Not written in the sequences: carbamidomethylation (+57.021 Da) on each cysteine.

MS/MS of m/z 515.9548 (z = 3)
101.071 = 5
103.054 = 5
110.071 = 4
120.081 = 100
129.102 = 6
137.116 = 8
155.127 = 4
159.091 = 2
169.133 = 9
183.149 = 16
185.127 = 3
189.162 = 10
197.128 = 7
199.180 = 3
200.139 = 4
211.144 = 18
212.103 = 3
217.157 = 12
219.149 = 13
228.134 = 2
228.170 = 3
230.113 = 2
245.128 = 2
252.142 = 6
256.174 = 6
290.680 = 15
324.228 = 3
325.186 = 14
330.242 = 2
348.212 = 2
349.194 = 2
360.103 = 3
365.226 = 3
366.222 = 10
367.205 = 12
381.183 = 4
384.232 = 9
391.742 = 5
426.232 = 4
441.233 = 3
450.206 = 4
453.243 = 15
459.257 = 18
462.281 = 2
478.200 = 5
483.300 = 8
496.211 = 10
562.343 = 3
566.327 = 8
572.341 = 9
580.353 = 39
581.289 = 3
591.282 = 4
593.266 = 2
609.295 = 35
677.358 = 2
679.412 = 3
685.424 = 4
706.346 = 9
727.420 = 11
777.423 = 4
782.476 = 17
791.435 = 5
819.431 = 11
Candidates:
1. K[Label:13C(6)15N(2)]DEDIPLFPVQTK[Label:13C(6)15N(2)] - very strong, 99%
Mods: a heavy SILAC label on K1 and a heavy SILAC label on K13
Formula: C58[13C]12H112N12[15N]4O22
Calculated mass: 1544.8421 Da
Matched intensity: 70%
Backbone bonds with an ion: 11 of 12
From protein: ATP-dependent RNA helicase DDX24 (DDX24, Q9GZR7)
Position in protein: 708-720
Observed mass: 1544.843 Da
Assigned peaks:
155.127  y1
256.174  y2
384.232  y3
483.300  y4
580.353  y5
290.680  y5 2+
727.420  y6
252.142  b2
381.183  b3
496.211  b4
609.295  b5
706.346  b6
819.431  b7
137.116  y1-H2O
366.222  y3-H2O
367.205  y3-NH3
562.343  y5-H2O
478.200  b4-H2O
591.282  b5-H2O
791.435  a7
169.133  internal PV-CO
183.149  internal IP-CO
197.128  internal PV
200.139  internal VQ-CO
211.144  internal IP
212.103  internal QT-H2O
228.134  internal VQ
230.113  internal QT
245.128  internal FP
324.228  internal IPL
325.186  internal PVQ
360.103  internal DED
426.232  internal PVQT
101.071  Q immonium
120.081  F immonium

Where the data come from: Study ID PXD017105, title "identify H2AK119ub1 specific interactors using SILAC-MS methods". The sample comes from Homo sapiens. The study seeks nuclear proteins that bind specifically to nucleosomes carrying H2A lysine 119 monoubiquitination. Immobilised unmodified H2A or H2AK119ub1 mononucleosomes were incubated with SILAC light or heavy 293T nuclear extracts, and the pull-downs were combined and analysed in forward and label-swapped reverse experiments, each in duplicate. Proteolytic enzyme: trypsin. Peptides were fragmented with HCD and the spectra were recorded on Q Exactive.